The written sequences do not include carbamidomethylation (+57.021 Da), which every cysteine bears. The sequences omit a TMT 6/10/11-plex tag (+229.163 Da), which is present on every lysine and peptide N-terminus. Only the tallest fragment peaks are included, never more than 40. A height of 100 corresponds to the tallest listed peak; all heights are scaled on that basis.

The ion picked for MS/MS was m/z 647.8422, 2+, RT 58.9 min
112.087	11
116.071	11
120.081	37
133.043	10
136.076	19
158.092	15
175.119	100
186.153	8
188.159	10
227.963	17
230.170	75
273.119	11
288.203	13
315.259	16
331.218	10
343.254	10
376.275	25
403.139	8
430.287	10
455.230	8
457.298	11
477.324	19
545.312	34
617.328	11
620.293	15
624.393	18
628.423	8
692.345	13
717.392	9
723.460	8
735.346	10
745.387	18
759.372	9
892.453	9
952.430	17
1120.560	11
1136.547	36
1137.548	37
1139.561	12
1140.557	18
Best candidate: INCQFLDR, 99%
Calculated mass: 1293.6702 Da
Precursor error: -0.3 ppm
Share of listed intensity explained: 51%
Bonds covered: 6 of 7
From protein: Eukaryotic translation initiation factor 3 subunit E (eIF3e, O77410)
Location: 9-16
Organism: Drosophila melanogaster
Peak identities:
* 175.119 = y(1)
* 952.430 = y(7)
* 343.254 = b(1)
* 457.298 = b(2)
* 617.328 = b(3)
* 745.387 = b(4)
* 892.453 = b(5)
* 1120.560 = b(7)
* 158.092 = y(1)-NH3
* 273.119 = y(2)-NH3
* 315.259 = a(1)
* 717.392 = a(4)
* 403.139 = int(NCQ)
* 112.087 = imm. R-NH3
* 120.081 = imm. F
* 133.043 = imm. C(cam)
* 230.170 = whole tag

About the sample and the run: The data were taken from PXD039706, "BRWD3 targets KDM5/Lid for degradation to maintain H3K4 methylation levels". The specimen is from Drosophila melanogaster. Sample conditions: material: embryos; time: 18-24 h after egg laying; extract: anti-HA immunoprecipitation; mixed conditions: BRWD3-HA IP and Oregon-R control IP, 3 replicates each. Proteins were subjected to digestion with trypsin. These are HCD spectra acquired on Orbitrap Fusion.